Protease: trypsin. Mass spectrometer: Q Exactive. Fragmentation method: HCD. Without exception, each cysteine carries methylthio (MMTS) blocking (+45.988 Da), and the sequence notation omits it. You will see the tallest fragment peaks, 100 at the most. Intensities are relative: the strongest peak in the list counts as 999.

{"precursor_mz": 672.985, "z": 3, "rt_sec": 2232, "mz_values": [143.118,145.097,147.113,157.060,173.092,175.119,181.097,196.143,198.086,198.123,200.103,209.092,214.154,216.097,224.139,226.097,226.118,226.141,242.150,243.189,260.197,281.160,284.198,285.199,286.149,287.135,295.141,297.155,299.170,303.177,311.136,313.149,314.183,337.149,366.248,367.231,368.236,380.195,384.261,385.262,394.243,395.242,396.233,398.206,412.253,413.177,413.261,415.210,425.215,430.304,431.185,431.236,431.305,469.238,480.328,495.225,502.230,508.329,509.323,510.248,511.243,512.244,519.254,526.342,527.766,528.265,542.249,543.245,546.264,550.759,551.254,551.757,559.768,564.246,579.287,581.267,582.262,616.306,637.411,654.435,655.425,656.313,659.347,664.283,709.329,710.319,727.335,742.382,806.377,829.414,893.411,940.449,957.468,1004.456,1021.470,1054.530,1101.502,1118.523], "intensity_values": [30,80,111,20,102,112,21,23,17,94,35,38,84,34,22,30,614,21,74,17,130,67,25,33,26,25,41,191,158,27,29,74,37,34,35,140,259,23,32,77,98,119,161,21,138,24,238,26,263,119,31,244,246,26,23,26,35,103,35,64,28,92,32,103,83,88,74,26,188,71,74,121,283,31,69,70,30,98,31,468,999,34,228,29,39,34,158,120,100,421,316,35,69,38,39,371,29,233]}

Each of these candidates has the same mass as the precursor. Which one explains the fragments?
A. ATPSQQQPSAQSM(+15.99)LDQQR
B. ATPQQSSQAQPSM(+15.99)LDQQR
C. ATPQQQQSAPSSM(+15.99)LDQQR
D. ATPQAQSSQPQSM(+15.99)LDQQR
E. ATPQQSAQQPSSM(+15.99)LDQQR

Answer: D
Ion matches (b and y): 10 for A, 11 for B, 10 for C, 14 for D and 10 for E.

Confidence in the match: 99%
Fragment assignments:
145.097  a2
173.092  b2
175.119  y1
242.150  a3
286.149  y2-NH3
287.135  int AQS
295.141  int SQP-H2O
297.155  int PQA
303.177  y2
313.149  int SQP
380.195  b4-H2O
398.206  b4
425.215  int PQAQ
431.185  int QSSQ
431.236  y3
469.238  b5
502.230  y8-H2O(2+)
511.243  y8(2+)
512.244  int PQAQS
527.766  y9-CH4SO(2+)
528.265  y9-CH4SO(2+)+i
546.264  y4
550.759  y9-H2O(2+)
551.254  y9-NH3(2+)
559.768  y9(2+)
579.287  b6-H2O
659.347  y5
742.382  y6-CH4SO
806.377  y6
829.414  y7-CH4SO
893.411  y7
957.468  y8-CH4SO
1004.456  y8-NH3
1021.470  y8
1054.530  y9-CH4SO
1101.502  y9-NH3
1118.523  y9